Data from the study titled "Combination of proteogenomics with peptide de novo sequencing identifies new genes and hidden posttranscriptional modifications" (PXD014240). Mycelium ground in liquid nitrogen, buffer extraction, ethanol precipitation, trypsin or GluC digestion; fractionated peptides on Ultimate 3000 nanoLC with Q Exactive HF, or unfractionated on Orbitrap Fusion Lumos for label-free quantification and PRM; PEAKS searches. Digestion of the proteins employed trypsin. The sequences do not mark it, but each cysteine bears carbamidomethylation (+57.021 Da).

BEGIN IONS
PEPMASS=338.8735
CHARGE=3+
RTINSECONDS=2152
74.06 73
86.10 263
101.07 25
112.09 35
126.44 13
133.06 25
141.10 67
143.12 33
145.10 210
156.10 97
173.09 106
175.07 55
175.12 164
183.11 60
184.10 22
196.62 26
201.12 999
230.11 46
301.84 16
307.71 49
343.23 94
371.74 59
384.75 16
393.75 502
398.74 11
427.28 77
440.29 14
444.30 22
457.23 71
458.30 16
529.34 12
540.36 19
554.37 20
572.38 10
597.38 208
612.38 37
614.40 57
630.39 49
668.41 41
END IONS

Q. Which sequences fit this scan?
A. {"DITAGILRR": 0.99}

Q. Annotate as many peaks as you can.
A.
| m/z | ion |
|---|---|
| 175.12 | y1 |
| 444.30 | y3 |
| 614.40 | y5 |
| 307.71 | y5 2+ |
| 343.23 | y6 2+ |
| 393.75 | y7 2+ |
| 427.28 | y3-NH3 |
| 540.36 | y4-NH3 |
| 597.38 | y5-NH3 |
| 668.41 | y6-NH3 |
| 384.75 | y7-H2O 2+ |
| 201.12 | a2 |
| 145.10 | internal TA-CO |
| 173.09 | internal TA |
| 230.11 | internal TAG |
| 440.29 | internal GILR |
| 74.06 | immonium T |
| 86.10 | immonium L/I |
| 112.09 | immonium R-NH3 |

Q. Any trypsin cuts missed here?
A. 1 missed, following R8.

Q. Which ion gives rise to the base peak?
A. m/z 201.12 is identified as a2, representing the first 2 residues (DI), charge 1+, minus CO.